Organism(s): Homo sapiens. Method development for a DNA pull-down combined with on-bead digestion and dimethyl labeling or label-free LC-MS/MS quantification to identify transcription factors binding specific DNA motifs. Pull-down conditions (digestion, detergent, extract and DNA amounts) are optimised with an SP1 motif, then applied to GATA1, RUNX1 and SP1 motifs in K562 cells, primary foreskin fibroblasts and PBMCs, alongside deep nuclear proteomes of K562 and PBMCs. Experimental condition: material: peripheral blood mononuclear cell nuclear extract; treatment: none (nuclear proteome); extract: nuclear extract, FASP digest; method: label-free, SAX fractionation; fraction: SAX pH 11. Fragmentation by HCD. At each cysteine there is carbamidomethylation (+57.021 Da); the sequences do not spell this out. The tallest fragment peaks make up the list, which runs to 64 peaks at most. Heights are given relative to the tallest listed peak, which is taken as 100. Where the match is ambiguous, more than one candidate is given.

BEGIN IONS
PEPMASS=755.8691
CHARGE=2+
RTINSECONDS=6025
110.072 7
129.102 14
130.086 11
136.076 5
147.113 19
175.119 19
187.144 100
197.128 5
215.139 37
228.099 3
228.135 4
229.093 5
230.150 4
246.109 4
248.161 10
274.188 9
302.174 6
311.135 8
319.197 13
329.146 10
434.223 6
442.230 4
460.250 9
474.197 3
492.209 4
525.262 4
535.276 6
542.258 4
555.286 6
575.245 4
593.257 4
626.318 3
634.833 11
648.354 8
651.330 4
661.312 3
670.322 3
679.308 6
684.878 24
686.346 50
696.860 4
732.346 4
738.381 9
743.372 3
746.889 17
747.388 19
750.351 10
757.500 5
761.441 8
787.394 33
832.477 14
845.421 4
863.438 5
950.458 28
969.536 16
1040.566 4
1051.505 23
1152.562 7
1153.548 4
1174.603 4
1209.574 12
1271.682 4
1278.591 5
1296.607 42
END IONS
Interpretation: TISGTTYTPEGEVR (prob. 90%)
Modifications: none
Calculated mass: 1509.7311 Da
Precursor error: -4.9 ppm
Intensity explained: 51%
Bonds covered: 9 of 13
Source protein: Sarcoplasmic/endoplasmic reticulum calcium ATPase 3 (ATP2A3, Q93084)
Taxon: Homo sapiens
Neutral mass: 1509.724 Da
Residues whose order the peaks leave open: T1-I2, P9-E10, G11-E12
Marked peaks: 136.076 imm. Y | 175.119 y1 | 187.144 a2 | 197.128 b2-H2O | 215.139 b2 | 228.099 internal SGT-H2O | 246.109 internal SGT | 274.188 y2 | 302.174 b3 | 442.230 b5-H2O | 460.250 y4 | 686.346 y6 | 787.394 y7 | 950.458 y8 | 1152.562 y10 | 1209.574 y11 | 1278.591 y12-H2O | 1296.607 y12